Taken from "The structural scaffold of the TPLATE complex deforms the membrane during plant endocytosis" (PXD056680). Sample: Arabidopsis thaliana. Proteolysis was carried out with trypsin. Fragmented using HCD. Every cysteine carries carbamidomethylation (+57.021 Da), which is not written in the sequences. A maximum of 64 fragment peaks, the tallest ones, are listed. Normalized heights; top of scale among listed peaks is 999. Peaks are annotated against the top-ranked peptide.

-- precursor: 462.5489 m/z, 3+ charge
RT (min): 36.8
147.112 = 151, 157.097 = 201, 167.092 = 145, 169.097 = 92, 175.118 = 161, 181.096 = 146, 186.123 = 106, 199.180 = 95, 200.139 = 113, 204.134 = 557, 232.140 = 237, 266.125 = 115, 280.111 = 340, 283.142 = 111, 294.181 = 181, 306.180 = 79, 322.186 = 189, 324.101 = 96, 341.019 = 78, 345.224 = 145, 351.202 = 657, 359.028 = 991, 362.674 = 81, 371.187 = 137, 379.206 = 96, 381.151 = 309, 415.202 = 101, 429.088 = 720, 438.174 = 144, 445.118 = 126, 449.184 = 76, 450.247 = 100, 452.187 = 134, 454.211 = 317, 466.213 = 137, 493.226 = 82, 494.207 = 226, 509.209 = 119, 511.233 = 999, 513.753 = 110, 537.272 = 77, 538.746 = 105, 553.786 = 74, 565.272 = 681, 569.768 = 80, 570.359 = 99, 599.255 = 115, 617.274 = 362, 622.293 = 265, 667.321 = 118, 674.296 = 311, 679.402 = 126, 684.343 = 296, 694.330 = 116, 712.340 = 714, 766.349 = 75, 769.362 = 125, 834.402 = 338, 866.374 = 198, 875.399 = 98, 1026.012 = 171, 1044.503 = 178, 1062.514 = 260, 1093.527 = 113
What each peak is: no ion series assigned
Candidates: unidentified
Precursor neutral mass: 1384.625 Da